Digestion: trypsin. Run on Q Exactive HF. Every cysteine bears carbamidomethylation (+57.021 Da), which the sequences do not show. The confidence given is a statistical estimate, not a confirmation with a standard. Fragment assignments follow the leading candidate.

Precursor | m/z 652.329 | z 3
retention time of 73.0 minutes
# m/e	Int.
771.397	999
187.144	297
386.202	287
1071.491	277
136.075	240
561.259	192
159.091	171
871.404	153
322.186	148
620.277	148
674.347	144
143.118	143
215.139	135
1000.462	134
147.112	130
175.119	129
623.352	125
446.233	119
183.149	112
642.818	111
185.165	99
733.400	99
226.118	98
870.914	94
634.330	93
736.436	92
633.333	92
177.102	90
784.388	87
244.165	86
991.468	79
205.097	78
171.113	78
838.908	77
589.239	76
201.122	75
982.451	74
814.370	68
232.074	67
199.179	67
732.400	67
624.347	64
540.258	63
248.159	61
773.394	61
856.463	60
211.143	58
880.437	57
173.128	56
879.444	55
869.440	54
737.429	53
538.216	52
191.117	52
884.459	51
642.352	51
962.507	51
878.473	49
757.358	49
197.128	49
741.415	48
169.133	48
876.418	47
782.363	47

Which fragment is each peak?
175.12,y1
446.23,y4
561.26,y5
674.35,y6
771.40,y7
386.20,y7^2
201.12,b2
540.26,b5
784.39,b7
871.40,b8
1000.46,b9
1071.49,b10
642.82,y12-18^2
982.45,b9-18
173.13,a2
183.15,internal LP-28
211.14,internal LP
322.19,internal HAL

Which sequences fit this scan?
VTMHALMSEALPLDEAAR
Probability: 99%

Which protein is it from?
DRBM domain-containing protein (A0A7M7IS27), residues 50 to 67 (other genes whose proteins hold it: 5).

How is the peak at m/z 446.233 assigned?
The annotation at m/z 446.233 is y4, which stands for the last 4 residues (EAAR), charge 1+.

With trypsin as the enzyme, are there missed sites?
The peptide contains none.

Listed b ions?
b2, b5, b7, b8, b9 and b10.